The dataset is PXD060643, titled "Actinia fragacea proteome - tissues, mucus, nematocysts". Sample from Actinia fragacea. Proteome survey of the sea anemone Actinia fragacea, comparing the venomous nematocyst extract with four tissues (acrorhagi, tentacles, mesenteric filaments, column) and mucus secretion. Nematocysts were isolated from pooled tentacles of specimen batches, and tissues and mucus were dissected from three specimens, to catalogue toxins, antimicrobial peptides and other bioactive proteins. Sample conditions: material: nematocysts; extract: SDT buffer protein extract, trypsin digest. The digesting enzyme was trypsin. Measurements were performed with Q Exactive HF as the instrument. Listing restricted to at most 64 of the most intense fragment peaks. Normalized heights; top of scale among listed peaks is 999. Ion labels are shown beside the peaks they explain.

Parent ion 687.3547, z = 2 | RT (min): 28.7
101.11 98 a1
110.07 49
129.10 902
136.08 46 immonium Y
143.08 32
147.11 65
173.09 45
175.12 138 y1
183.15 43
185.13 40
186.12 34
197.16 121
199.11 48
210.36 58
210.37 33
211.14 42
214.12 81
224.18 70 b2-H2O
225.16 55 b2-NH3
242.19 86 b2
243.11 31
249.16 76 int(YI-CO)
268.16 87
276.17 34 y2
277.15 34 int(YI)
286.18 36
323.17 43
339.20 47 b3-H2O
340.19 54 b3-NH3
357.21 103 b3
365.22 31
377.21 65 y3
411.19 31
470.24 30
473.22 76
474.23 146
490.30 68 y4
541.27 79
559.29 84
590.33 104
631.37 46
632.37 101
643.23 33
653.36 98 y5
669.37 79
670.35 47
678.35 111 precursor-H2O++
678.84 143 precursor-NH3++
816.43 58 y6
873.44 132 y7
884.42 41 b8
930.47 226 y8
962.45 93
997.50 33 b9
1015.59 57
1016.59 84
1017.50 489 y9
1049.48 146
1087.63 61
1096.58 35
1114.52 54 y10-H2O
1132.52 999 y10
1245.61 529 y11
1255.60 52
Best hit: KLDSGGYYITTR - 99%
Mods: none
Molecular formula: C61H96N16O20
Error: -2.8 ppm
Intensity explained: 55%
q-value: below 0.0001
Protein: Tyrosine-protein kinase (LOC116293579, A0A6P8HPA2)
Residues the ladder does not order: none